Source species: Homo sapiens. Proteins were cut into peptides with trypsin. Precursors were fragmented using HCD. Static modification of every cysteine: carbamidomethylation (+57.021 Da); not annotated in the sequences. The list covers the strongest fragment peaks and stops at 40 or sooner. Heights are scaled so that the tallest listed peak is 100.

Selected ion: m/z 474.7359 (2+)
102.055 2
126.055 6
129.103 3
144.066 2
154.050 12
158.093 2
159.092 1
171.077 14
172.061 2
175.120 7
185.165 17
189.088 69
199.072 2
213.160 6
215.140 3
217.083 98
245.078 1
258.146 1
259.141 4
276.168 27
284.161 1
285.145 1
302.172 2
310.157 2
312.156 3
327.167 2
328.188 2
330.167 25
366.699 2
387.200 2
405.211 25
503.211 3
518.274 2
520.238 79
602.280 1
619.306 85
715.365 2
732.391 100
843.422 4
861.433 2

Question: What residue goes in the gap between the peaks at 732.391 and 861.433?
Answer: The spacing of 129.042 matches glutamate (E), whose residue mass is 129.043.

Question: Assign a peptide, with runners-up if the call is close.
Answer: SELVN(+0.98)ETR
ID confidence: very high
Also possible: none close

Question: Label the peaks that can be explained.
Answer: y_6 at 732.391 | b_2 at 217.083 | y_5 at 619.306 | y_4 at 520.238 | a_2 at 189.088 | y_2 at 276.168 | y_3 at 405.211 | b_3 at 330.167 | LV-CO internal at 185.165 | y_1 at 175.120 | LV internal at 213.160 | y_2-NH3 at 259.141 | y_7-H2O at 843.422 | b_3-H2O at 312.156 | y_4-NH3 at 503.211 | y_3-H2O at 387.200 | a_3 at 302.172 | E immonium at 102.055 | y_5++ at 310.157 | y_7 at 861.433 | y_6-NH3 at 715.365 | y_6++ at 366.699 | b_2-H2O at 199.072 | LVN(+0.98) internal at 328.188 | y_1-NH3 at 158.093 | y_5-NH3 at 602.280 | N(+0.98)E internal at 245.078